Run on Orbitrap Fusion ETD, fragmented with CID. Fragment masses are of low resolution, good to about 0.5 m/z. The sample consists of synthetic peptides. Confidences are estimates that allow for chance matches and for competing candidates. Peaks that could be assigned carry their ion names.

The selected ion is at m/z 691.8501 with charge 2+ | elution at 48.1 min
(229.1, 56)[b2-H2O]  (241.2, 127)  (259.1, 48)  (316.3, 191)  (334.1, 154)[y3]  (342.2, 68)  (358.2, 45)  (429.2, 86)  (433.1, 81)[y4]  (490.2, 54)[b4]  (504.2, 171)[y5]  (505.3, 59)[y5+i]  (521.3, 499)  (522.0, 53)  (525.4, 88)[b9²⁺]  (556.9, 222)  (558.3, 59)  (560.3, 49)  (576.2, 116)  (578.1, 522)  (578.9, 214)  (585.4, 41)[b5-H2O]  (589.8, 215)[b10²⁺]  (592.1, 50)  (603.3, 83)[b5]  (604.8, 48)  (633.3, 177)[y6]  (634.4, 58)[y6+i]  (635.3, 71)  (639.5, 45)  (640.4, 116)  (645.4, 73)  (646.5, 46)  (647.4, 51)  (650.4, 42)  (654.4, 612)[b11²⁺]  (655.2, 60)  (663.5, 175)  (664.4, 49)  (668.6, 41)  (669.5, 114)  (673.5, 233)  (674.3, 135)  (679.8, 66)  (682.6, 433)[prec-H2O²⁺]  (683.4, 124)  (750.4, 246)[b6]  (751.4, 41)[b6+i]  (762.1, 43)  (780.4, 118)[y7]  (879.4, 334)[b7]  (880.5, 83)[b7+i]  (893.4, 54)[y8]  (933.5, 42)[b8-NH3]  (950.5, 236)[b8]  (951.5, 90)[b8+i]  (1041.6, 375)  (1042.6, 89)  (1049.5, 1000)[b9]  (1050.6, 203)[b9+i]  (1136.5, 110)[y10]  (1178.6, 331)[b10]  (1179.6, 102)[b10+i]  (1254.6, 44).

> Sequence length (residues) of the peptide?
12 residues long.

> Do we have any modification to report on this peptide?
No.

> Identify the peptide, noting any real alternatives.
- FVDKLFEAVEEG (99%)

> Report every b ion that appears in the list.
b4, b5, b6, b7, b8, b9, b10 and b11.

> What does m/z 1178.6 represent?
m/z 1178.6: b10, the first 10 residues (FVDKLFEAVE), charge 1+.

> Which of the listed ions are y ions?
y3, y4, y5, y6, y7, y8 and y10.